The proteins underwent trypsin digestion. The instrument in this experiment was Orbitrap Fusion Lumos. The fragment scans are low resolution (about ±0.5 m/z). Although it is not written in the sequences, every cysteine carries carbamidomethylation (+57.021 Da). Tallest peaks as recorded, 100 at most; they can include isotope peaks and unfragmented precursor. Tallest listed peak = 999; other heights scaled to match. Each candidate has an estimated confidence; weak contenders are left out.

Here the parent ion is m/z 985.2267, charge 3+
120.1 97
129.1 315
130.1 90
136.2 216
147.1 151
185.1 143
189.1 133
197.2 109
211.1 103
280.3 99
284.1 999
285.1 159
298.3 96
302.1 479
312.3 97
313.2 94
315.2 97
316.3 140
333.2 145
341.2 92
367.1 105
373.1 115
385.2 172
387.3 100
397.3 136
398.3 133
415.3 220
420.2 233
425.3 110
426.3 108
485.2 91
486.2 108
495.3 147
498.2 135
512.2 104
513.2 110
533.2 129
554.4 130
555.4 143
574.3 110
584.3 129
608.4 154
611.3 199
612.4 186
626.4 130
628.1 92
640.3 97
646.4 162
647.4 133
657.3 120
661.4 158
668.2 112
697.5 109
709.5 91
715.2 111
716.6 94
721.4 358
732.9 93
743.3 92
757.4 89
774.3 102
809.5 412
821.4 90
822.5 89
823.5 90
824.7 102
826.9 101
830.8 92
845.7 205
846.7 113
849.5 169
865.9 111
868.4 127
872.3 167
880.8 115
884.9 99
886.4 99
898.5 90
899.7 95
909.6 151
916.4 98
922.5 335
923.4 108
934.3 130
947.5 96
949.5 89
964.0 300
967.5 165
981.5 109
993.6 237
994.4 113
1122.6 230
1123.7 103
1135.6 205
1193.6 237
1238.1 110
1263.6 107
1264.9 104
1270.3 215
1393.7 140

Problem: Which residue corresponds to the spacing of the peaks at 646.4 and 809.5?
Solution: The peaks are 163.1 apart, matching tyrosine (Y) with residue mass 163.1.

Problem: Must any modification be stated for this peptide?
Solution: Yes. Modification entry: oxidation on M8.

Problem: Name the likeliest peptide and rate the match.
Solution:
* STILPLHM[+15.9949]LLKPSLSLAEAIYLLSGEK | confident, 99%

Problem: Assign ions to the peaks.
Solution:
  147.1 y1+
  333.2 y3+
  420.2 y4+
  533.2 y5+
  646.4 y6+
  809.5 y7+
  922.5 y8+
  993.6 y9+
  1122.6 y10+
  1193.6 y11+
  1393.7 y13+
  697.5 y13++
  1270.3 y23++
  189.1 b2+
  302.1 b3+
  415.3 b4+
  512.2 b5+
  1135.6 b10+
  824.7 b15++
  129.1 y1-H2O+
  284.1 b3-H2O+
  397.3 b4-H2O+
  387.3 a4+
  136.2 Y immonium
  923.4 y8+ M+1
  994.4 y9+ M+1
  1123.7 y10+ M+1

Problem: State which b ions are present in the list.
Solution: b2, b3, b4, b5, b10 and b15.

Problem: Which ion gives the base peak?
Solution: That's b3-H2O+ at m/z 284.1, in other words the first 3 residues (STI), charge 1+ after loss of water.

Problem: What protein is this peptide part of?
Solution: Uncharacterized protein (SPN3US_0087, G5DEI0), residues 186 to 212.